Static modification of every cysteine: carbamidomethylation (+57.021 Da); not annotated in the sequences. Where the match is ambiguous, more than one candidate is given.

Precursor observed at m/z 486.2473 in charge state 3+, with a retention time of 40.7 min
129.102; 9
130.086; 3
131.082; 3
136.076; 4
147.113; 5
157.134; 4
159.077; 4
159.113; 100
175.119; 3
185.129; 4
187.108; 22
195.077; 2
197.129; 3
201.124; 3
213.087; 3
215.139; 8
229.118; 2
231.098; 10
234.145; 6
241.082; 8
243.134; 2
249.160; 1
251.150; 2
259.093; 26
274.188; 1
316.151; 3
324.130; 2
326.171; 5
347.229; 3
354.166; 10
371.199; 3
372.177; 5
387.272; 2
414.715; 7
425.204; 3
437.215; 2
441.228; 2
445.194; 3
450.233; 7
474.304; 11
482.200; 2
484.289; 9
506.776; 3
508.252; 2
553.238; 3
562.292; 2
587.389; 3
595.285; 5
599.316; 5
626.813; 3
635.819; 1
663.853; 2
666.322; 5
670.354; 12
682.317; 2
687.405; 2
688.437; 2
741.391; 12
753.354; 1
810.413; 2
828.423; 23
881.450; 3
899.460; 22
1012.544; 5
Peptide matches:
  SVEEIASAADHLSK (prob. 99%)
Elemental formula: C61H101N17O24; Mass error: -0.3 ppm; Intensity explained: 85%; Bond coverage: 12 of 13; Residues whose order the peaks leave open: S1-V2
Fragment assignments:
129.102; 9 = y1-18
130.086; 3 = y1-17
131.082; 3 = int(AS-28)
136.076; 4 = ?
147.113; 5 = y1
157.134; 4 = int(IA-28)
159.077; 4 = int(AS)
159.113; 100 = a2
175.119; 3 = ?
185.129; 4 = int(IA)
187.108; 22 = b2
195.077; 2 = ?
197.129; 3 = ?
201.124; 3 = int(LS)
213.087; 3 = ?
215.139; 8 = int(EI-28)
229.118; 2 = int(VE)
231.098; 10 = int(EE-28)
234.145; 6 = y2
241.082; 8 = int(EE-18)
243.134; 2 = int(EI)
249.160; 1 = ?
251.150; 2 = int(HL)
259.093; 26 = int(EE)
274.188; 1 = ?
316.151; 3 = b3
324.130; 2 = int(ADH)
326.171; 5 = ?
347.229; 3 = y3
354.166; 10 = int(EEI-18)
371.199; 3 = y7^2
372.177; 5 = int(EEI)
387.272; 2 = ?
414.715; 7 = y8^2
425.204; 3 = ?
437.215; 2 = int(ADHL)
441.228; 2 = y9-18^2
445.194; 3 = b4
450.233; 7 = y9^2
474.304; 11 = ?
482.200; 2 = ?
484.289; 9 = y4
506.776; 3 = y10^2
508.252; 2 = ?
553.238; 3 = ?
562.292; 2 = y11-18^2
587.389; 3 = ?
595.285; 5 = ?
599.316; 5 = y5
626.813; 3 = y12-18^2
635.819; 1 = y12^2
663.853; 2 = ?
666.322; 5 = ?
670.354; 12 = y6
682.317; 2 = ?
687.405; 2 = ?
688.437; 2 = ?
741.391; 12 = y7
753.354; 1 = ?
810.413; 2 = y8-18
828.423; 23 = y8
881.450; 3 = y9-18
899.460; 22 = y9
1012.544; 5 = y10
Likely co-fragmented peptide: EGENKPLTISIVR, 3+, precursor 485.94. Ions: y1 175.119, y2 274.188, y3 387.272, y4 474.304, y5 587.389, y6 688.437

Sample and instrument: Species in the dataset: Sulfurospirillum multivorans and Sulfurospirillum cavolei NBRC 109482. Recorded for this sample: material: cells; extract: crude extract, short SDS gel cleanup. Proteins were subjected to digestion with trypsin. Fragmentation by HCD; spectra measured on Orbitrap Fusion.